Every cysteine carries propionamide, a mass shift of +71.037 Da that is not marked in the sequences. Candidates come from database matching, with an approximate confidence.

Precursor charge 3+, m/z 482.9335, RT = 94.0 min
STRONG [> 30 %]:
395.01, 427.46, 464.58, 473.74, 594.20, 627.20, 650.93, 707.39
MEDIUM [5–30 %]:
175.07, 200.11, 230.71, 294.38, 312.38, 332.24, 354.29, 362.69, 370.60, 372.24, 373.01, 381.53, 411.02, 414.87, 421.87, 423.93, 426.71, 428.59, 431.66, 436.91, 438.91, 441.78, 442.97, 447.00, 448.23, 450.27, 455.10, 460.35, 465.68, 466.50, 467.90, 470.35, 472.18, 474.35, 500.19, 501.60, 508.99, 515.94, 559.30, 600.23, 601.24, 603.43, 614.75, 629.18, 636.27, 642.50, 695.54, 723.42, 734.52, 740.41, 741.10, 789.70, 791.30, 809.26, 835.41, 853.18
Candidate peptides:
1. QAEINALLYQGVK [99%]
PTMs: none; Chemical formula: C65H107N17O20; Theoretical neutral mass: 1445.7878 Da; Precursor error: -6.3 ppm; Explained intensity: 29%; Protein: Zinc resistance-associated protein (Defa_17690, A0ABQ0E9H5); Protein's organism: Desulfovibrio falkowii; Residues whose order the peaks leave open: Q1-A2, E3-A6, Q10-V12
Ion assignments:
200.11 b2
354.29 y6 2+
370.60 b7 2+
411.02 y7 2+
427.46 b8 2+
508.99 b9 2+
594.20 y5
627.20 b6
650.93 b12 2+
707.39 y6
740.41 b7

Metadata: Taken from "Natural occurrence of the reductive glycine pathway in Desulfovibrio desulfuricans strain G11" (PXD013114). Material from Desulfovibrio falkowii was analysed. The proteins had been digested by trypsin. Instrument: LTQ Orbitrap; fragmentation: CID. Expect fragment mass errors of up to 0.5 m/z.